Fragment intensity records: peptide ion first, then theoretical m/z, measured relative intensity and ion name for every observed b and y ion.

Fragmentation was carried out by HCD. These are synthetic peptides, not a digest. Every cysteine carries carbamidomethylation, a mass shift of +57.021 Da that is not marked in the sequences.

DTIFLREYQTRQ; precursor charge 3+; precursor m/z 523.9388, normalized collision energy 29
Peak: 147.08 / 2 (y1)
Peak: 217.08 / 14 (b2)
Peak: 266.65 / 1 (y4^2+)
Peak: 303.18 / 1 (y2)
Peak: 330.17 / 2 (b3)
Peak: 348.18 / 1 (y5^2+)
Peak: 404.23 / 3 (y3)
Peak: 477.23 / 1 (b4)
Peak: 490.75 / 5 (y7^2+)
Peak: 532.28 / 3 (y4)
Peak: 547.29 / 22 (y8^2+)
Peak: 583.80 / 1 (b9^2+)
Peak: 620.83 / 100 (y9^2+)
Peak: 677.37 / 54 (y10^2+)
Peak: 695.35 / 1 (y5)
Peak: 712.37 / 1 (b11^2+)
Peak: 727.89 / 1 (y11^2+)
Peak: 824.39 / 1 (y6)
Peak: 875.46 / 1 (b7)

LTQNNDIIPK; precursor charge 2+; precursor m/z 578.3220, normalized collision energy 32
Peak: 147.11 / 11 (y1)
Peak: 215.14 / 2 (b2)
Peak: 244.17 / 100 (y2)
Peak: 357.25 / 4 (y3)
Peak: 799.39 / 13 (b7)
Peak: 912.48 / 58 (b8)

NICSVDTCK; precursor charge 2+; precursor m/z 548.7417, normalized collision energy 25
Peak: 147.11 / 1 (y1)
Peak: 228.13 / 31 (b2)
Peak: 307.14 / 3 (y2)
Peak: 388.16 / 9 (b3)
Peak: 408.19 / 6 (y3)
Peak: 435.18 / 13 (y7^2+)
Peak: 475.20 / 1 (b4)
Peak: 491.72 / 9 (y8^2+)
Peak: 523.22 / 9 (y4)
Peak: 574.27 / 1 (b5)
Peak: 622.29 / 7 (y5)
Peak: 689.29 / 1 (b6)
Peak: 709.32 / 28 (y6)
Peak: 790.34 / 1 (b7)
Peak: 869.35 / 100 (y7)
Peak: 950.37 / 1 (b8)
Peak: 982.43 / 1 (y8)

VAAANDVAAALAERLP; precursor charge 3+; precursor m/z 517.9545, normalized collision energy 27
Peak: 116.07 / 19 (y1)
Peak: 171.11 / 12 (b2)
Peak: 229.15 / 3 (y2)
Peak: 242.15 / 4 (b3)
Peak: 293.17 / 6 (y5^2+)
Peak: 313.19 / 4 (b4)
Peak: 349.71 / 12 (y6^2+)
Peak: 385.26 / 8 (y3)
Peak: 514.30 / 40 (y4)
Peak: 542.26 / 20 (b6)
Peak: 585.34 / 100 (y5)
Peak: 641.33 / 12 (b7)
Peak: 662.35 / 7 (b14^2+)
Peak: 698.42 / 42 (y6)
Peak: 712.36 / 17 (b8)
Peak: 769.46 / 23 (y7)
Peak: 783.40 / 24 (b9)
Peak: 840.49 / 13 (y8)
Peak: 854.44 / 24 (b10)
Peak: 911.53 / 12 (y9)

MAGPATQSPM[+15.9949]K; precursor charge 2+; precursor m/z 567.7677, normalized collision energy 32
Peak: 147.11 / 28 (y1)
Peak: 203.08 / 45 (b2)
Peak: 260.11 / 30 (b3)
Peak: 391.20 / 47 (y3)
Peak: 438.22 / 100 (y8^2+)
Peak: 466.73 / 51 (y9^2+)
Peak: 478.23 / 41 (y4)
Peak: 606.29 / 25 (y5)
Peak: 707.34 / 60 (y6)
Peak: 778.38 / 49 (y7)
Peak: 875.43 / 32 (y8)
Peak: 932.45 / 54 (y9)
Peak: 1003.49 / 26 (y10)

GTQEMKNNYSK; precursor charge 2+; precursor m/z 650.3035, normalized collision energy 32
Peak: 147.11 / 43 (y1)
Peak: 159.08 / 7 (b2)
Peak: 234.14 / 100 (y2)
Peak: 287.14 / 3 (b3)
Peak: 397.21 / 6 (y3)
Peak: 416.18 / 11 (b4)
Peak: 507.24 / 3 (y8^2+)
Peak: 511.25 / 6 (y4)
Peak: 571.27 / 7 (y9^2+)
Peak: 621.79 / 8 (y10^2+)
Peak: 625.29 / 15 (y5)
Peak: 753.39 / 17 (y6)
Peak: 884.43 / 16 (y7)
Peak: 1013.47 / 18 (y8)

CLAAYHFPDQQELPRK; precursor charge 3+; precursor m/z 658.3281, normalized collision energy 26
Peak: 147.11 / 10 (y1)
Peak: 274.12 / 20 (b2)
Peak: 345.16 / 18 (b3)
Peak: 358.66 / 2 (b6^2+)
Peak: 400.27 / 10 (y3)
Peak: 449.76 / 9 (y7^2+)
Peak: 513.35 / 7 (y4)
Peak: 555.80 / 10 (y9^2+)
Peak: 629.33 / 8 (y10^2+)
Peak: 642.39 / 8 (y5)
Peak: 697.86 / 16 (y11^2+)
Peak: 716.32 / 2 (b6)
Peak: 770.45 / 4 (y6)
Peak: 779.39 / 11 (y12^2+)
Peak: 814.91 / 24 (y13^2+)
Peak: 850.43 / 100 (y14^2+)
Peak: 863.39 / 3 (b7)
Peak: 898.51 / 3 (y7)
Peak: 906.97 / 7 (y15^2+)
Peak: 1110.59 / 19 (y9)

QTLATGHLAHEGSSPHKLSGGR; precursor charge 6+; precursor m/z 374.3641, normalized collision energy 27
Peak: 175.12 / 30 (y1)
Peak: 188.60 / 3 (y4^2+)
Peak: 232.14 / 14 (y2)
Peak: 245.14 / 3 (y5^2+)
Peak: 284.50 / 7 (y8^3+)
Peak: 289.16 / 38 (y3)
Peak: 309.19 / 18 (y6^2+)
Peak: 361.53 / 6 (y11^3+)
Peak: 376.19 / 76 (y4)
Peak: 377.72 / 34 (y7^2+)
Peak: 426.25 / 34 (y8^2+)
Peak: 450.23 / 18 (y13^3+)
Peak: 469.76 / 8 (y9^2+)
Peak: 473.91 / 10 (y14^3+)
Peak: 489.28 / 100 (y5)
Peak: 511.60 / 14 (y15^3+)
Peak: 513.28 / 7 (y10^2+)
Peak: 541.79 / 43 (y11^2+)
Peak: 557.29 / 13 (y16^3+)
Peak: 576.30 / 30 (y17^3+)
Peak: 606.31 / 29 (y12^2+)
Peak: 609.98 / 17 (y18^3+)
Peak: 617.37 / 31 (y6)
Peak: 633.66 / 5 (y19^3+)
Peak: 674.84 / 11 (y13^2+)
Peak: 710.36 / 13 (y14^2+)
Peak: 754.43 / 5 (y7)
Peak: 766.90 / 6 (y15^2+)
Peak: 851.48 / 4 (y8)

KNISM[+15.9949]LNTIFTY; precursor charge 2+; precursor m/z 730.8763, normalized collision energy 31
Peak: 182.08 / 39 (y1)
Peak: 283.13 / 100 (y2)
Peak: 356.23 / 8 (b3)
Peak: 409.22 / 2 (b7^2+)
Peak: 430.20 / 14 (y3)
Peak: 443.26 / 1 (b4)
Peak: 459.74 / 39 (b8^2+)
Peak: 516.28 / 5 (b9^2+)
Peak: 590.30 / 8 (b5)
Peak: 640.34 / 8 (b11^2+)
Peak: 703.38 / 13 (b6)
Peak: 817.42 / 14 (b7)
Peak: 918.47 / 45 (b8)
Peak: 1031.56 / 63 (b9)
Peak: 1178.62 / 27 (b10)

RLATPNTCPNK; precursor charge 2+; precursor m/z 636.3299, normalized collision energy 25
Peak: 147.11 / 12 (y1)
Peak: 261.16 / 2 (y2)
Peak: 270.19 / 2 (b2)
Peak: 341.23 / 4 (b3)
Peak: 358.21 / 83 (y3)
Peak: 377.71 / 5 (b7^2+)
Peak: 442.28 / 21 (b4)
Peak: 518.24 / 11 (y4)
Peak: 619.29 / 9 (y5)
Peak: 653.37 / 10 (b6)
Peak: 754.42 / 16 (b7)
Peak: 830.38 / 16 (y7)
Peak: 914.45 / 100 (b8)
Peak: 931.43 / 5 (y8)
Peak: 1115.55 / 4 (y10)
Peak: 1125.55 / 14 (b10)

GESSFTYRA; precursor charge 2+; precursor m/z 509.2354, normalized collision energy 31
Peak: 187.07 / 40 (b2)
Peak: 274.10 / 6 (b3)
Peak: 409.22 / 19 (y3)
Peak: 510.27 / 68 (y4)
Peak: 657.34 / 51 (y5)
Peak: 744.37 / 41 (y6)
Peak: 831.40 / 100 (y7)

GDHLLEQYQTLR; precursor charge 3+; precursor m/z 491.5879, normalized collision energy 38
Peak: 175.12 / 58 (y1)
Peak: 195.13 / 1 (y3^2+)
Peak: 212.10 / 7 (b4^2+)
Peak: 288.20 / 24 (y2)
Peak: 310.11 / 100 (b3)
Peak: 333.17 / 3 (b6^2+)
Peak: 389.25 / 89 (y3)
Peak: 397.20 / 2 (b7^2+)
Peak: 423.20 / 81 (b4)
Peak: 517.31 / 93 (y4)
Peak: 536.28 / 42 (b5)
Peak: 665.33 / 30 (b6)
Peak: 680.37 / 45 (y5)
Peak: 793.38 / 12 (b7)
Peak: 808.43 / 5 (y6)
Peak: 956.45 / 1 (b8)

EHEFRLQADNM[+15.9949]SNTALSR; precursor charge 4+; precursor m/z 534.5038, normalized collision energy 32
Peak: 175.12 / 63 (y1)
Peak: 262.15 / 48 (y2)
Peak: 267.11 / 42 (b2)
Peak: 375.24 / 85 (y3)
Peak: 396.15 / 18 (b3)
Peak: 446.27 / 93 (y4)
Peak: 470.74 / 12 (b7^2+)
Peak: 547.32 / 68 (y5)
Peak: 563.77 / 31 (b9^2+)
Peak: 620.79 / 100 (b10^2+)
Peak: 625.29 / 48 (b16^3+)
Peak: 661.36 / 57 (y6)
Peak: 718.84 / 10 (y13^2+)
Peak: 748.39 / 24 (y7)